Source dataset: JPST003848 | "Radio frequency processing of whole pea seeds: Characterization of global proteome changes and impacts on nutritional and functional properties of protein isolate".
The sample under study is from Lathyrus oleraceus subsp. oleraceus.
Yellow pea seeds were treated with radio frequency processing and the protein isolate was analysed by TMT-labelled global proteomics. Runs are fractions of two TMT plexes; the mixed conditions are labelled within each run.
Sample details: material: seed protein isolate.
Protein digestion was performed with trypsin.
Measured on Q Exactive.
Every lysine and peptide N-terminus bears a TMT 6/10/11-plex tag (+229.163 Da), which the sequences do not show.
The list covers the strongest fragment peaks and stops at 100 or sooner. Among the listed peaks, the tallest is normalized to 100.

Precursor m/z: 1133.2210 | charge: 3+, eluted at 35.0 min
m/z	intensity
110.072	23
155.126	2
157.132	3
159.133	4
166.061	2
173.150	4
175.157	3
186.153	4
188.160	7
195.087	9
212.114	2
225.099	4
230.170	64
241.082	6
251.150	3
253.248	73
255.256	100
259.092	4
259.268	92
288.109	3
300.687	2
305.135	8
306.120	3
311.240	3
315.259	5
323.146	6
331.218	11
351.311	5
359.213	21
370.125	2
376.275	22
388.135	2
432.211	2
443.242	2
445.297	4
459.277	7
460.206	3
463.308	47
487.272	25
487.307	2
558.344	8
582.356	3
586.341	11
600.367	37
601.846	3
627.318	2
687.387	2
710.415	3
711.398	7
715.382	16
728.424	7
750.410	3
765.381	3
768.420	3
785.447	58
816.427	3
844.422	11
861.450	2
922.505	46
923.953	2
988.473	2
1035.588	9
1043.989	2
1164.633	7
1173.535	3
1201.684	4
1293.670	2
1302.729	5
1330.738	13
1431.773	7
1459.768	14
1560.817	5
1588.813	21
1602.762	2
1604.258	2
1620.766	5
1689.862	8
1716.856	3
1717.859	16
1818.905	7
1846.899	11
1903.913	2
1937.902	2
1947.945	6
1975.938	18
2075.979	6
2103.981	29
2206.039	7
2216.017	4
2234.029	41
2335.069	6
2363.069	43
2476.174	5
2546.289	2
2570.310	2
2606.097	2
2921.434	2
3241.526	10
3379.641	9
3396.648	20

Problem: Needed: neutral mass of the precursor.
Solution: 3396.641 Da, i.e. (m/z − 1.00728) × 3.

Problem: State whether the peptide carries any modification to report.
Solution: None to report.

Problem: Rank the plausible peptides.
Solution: EQVEEKEEEEEEEEEIHGQHSK, probability 99%

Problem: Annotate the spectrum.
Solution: {"110.072": "immonium H", "195.087": "internal-HG", "225.099": "internal-HS", "230.170": "cleaved tag", "241.082": "internal-EE-H2O", "251.150": "internal-IH", "259.092": "internal-EE", "300.687": "y(3)(2+)", "323.146": "internal-HGQ", "331.218": "a(1)", "359.213": "b(1)", "370.125": "internal-EEE-H2O", "376.275": "y(1)", "388.135": "internal-EEE", "445.297": "y(2)-H2O", "459.277": "a(2)", "460.206": "internal-HGQH", "463.308": "y(2)", "487.272": "b(2)", "487.307": "internal-EK", "558.344": "a(3)", "582.356": "y(3)-H2O", "586.341": "b(3)", "600.367": "y(3)", "687.387": "a(4)", "710.415": "y(4)-H2O", "711.398": "y(4)-NH3", "715.382": "b(4)", "728.424": "y(4)", "768.420": "y(5)-NH3", "785.447": "y(5)", "816.427": "a(5)", "844.422": "b(5)", "922.505": "y(6)", "923.953": "b(11)(2+)", "988.473": "b(12)(2+)", "1035.588": "y(7)", "1043.989": "b(13)-H2O(2+)", "1164.633": "y(8)", "1173.535": "b(15)-NH3(2+)", "1201.684": "b(6)", "1293.670": "y(9)", "1302.729": "a(7)", "1330.738": "b(7)", "1431.773": "a(8)", "1459.768": "b(8)", "1560.817": "a(9)", "1588.813": "b(9)", "1689.862": "a(10)", "1717.859": "b(10)", "1818.905": "a(11)", "1846.899": "b(11)", "1947.945": "a(12)", "1975.938": "b(12)", "2206.039": "a(14)", "2216.017": "b(14)-H2O", "2234.029": "b(14)", "2335.069": "a(15)", "2363.069": "b(15)"}

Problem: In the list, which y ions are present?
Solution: y1, y2, y3, y4, y5, y6, y7, y8 and y9.